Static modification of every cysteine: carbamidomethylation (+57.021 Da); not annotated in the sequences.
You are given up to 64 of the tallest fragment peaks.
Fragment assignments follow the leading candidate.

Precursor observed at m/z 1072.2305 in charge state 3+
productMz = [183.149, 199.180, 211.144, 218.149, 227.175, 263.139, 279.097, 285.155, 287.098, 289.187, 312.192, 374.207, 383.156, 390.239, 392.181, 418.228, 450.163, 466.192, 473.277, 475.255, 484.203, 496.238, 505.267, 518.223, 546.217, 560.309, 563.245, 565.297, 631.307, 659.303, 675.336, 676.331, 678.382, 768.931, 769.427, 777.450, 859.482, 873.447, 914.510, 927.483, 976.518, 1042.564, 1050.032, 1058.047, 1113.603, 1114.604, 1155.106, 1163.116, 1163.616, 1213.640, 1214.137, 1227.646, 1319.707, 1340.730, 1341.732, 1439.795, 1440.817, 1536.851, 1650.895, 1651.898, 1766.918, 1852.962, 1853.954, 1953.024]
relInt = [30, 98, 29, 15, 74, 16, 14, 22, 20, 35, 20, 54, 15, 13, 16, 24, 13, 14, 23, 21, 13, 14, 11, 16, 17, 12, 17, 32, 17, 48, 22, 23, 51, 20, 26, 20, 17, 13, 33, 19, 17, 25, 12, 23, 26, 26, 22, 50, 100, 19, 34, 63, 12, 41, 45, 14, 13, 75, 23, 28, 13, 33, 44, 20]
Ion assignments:
- y2, 218.149
- y3, 289.187
- y4, 418.228
- y5, 565.297
- y6, 678.382
- y7, 777.450
- y8, 914.510
- y9, 1042.564
- y10, 1113.603
- y11, 1227.646
- y12, 1340.730
- y13, 1439.795
- y14, 1536.851
- y14(2+), 768.931
- y15, 1650.895
- y17, 1852.962
- y18(2+), 976.518
- y19(2+), 1058.047
- y21(2+), 1163.116
- y22(2+), 1213.640
- b2, 227.175
- b3, 390.239
- b4, 505.267
- b6, 676.331
- b6-17, 659.303
- a2, 199.180
- int. PI-28, 183.149
- int. PI, 211.144
- int. YV, 263.139
- int. YD, 279.097
- int. NGL, 285.155
- int. DNG, 287.098
- int. LTP, 312.192
- int. PIY, 374.207
- int. LYD, 392.181
- int. YDNG, 450.163
- int. PIYV, 473.277
- int. TPIY, 475.255
- int. PIYVS, 560.309
- int. PIYVSD, 675.336
- y14(2+) isotope, 769.427
- y10 isotope, 1114.604
- y21(2+) isotope, 1163.616
- y22(2+) isotope, 1214.137
- y12 isotope, 1341.732
- y15 isotope, 1651.898
- y17 isotope, 1853.954
Peptide call: ILYDNGLTPIYVSDNPVLNAQHVLFEAAK (almost certain)
Formula: C148H228N36O44 | Cleavages seen: 23 of 28 | Observed mass: 3213.670 Da | Residues whose order the peaks leave open: N5-G6, P9-I10, S13-D14, A28-K29

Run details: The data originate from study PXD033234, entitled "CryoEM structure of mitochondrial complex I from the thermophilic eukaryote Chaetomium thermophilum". The biological source of the sample is Thermochaetoides thermophila. Sample details: material: purified mitochondrial complex I. Enzyme: trypsin. Peptides were fragmented with HCD and the spectra were recorded on Orbitrap Fusion Lumos.